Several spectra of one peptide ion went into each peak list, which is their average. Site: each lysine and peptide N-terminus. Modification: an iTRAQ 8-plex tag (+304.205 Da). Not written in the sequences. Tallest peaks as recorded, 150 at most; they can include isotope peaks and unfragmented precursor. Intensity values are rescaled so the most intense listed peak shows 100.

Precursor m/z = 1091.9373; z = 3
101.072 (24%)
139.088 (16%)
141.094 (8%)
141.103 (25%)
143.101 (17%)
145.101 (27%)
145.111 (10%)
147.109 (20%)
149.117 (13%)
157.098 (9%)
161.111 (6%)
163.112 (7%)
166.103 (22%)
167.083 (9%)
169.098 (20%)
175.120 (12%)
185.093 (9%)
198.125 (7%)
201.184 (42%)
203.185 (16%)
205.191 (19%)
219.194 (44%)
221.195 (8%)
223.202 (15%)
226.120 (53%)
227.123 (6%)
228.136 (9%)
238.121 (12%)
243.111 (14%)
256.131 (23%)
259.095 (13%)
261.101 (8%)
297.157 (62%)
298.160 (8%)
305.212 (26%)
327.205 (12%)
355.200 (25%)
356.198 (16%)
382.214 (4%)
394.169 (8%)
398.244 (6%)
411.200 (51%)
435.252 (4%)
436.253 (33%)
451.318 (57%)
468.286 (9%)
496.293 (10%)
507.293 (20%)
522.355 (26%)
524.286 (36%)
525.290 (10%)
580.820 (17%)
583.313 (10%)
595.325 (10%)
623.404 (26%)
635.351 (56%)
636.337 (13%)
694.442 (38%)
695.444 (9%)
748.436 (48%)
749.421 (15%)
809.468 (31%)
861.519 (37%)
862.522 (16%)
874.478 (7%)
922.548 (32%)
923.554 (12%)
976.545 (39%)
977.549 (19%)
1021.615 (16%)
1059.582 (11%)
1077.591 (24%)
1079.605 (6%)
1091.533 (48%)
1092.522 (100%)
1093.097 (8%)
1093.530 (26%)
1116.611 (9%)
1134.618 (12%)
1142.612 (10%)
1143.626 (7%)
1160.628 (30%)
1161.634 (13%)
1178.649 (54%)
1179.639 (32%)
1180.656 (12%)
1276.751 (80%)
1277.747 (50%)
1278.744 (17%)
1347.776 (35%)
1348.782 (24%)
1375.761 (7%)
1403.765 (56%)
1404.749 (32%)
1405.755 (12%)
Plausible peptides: {"MAQILDTTPQPAQNIAPSAVIDATAK": "very strong, 99%"}
Elemental formula: C129[13C]14H241N37[15N]2O45S | Bonds covered: 18 of 25 | Species: Escherichia coli
Peak assignments: [(101.072, "imm(Q)"), (141.103, "internal-PA-CO"), (157.098, "internal-PS-CO"), (167.083, "internal-PS-H2O"), (169.098, "internal-PA"), (185.093, "internal-PS"), (198.125, "internal-PQ-CO"), (226.120, "internal-PQ"), (227.123, "internal-PQ iso1"), (228.136, "internal-NI"), (238.121, "internal-APS-H2O"), (243.111, "internal-QN"), (256.131, "internal-APS"), (297.157, "internal-QPA"), (298.160, "internal-QPA iso1"), (305.212, "intact tag"), (355.200, "internal-PSAV"), (356.198, "internal-QNI"), (411.200, "internal-PAQN"), (436.253, "b1"), (451.318, "y1"), (468.286, "internal-PSAVI"), (507.293, "b2"), (522.355, "y2"), (524.286, "internal-PAQNI"), (525.290, "internal-PAQNI iso1"), (583.313, "internal-PSAVID"), (595.325, "internal-PAQNIA"), (623.404, "y3"), (635.351, "b3"), (694.442, "y4"), (695.444, "y4 iso1"), (748.436, "b4"), (809.468, "y5"), (861.519, "b5"), (862.522, "b5 iso1"), (922.548, "y6"), (923.554, "y6 iso1"), (976.545, "b6"), (977.549, "b6 iso1"), (1021.615, "y7"), (1059.582, "b7-H2O"), (1077.591, "b7"), (1160.628, "b8-H2O"), (1161.634, "b8-H2O iso1"), (1178.649, "b8"), (1179.639, "b8 iso1"), (1180.656, "b8 iso2"), (1276.751, "y10"), (1277.747, "y10 iso1"), (1278.744, "y10 iso2"), (1347.776, "y11"), (1348.782, "y11 iso1"), (1375.761, "y24-NH3(2+)"), (1403.765, "b10"), (1404.749, "b10 iso1"), (1405.755, "b10 iso2")]

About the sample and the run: The sample was sourced from Escherichia coli. Precursors were fragmented using HCD.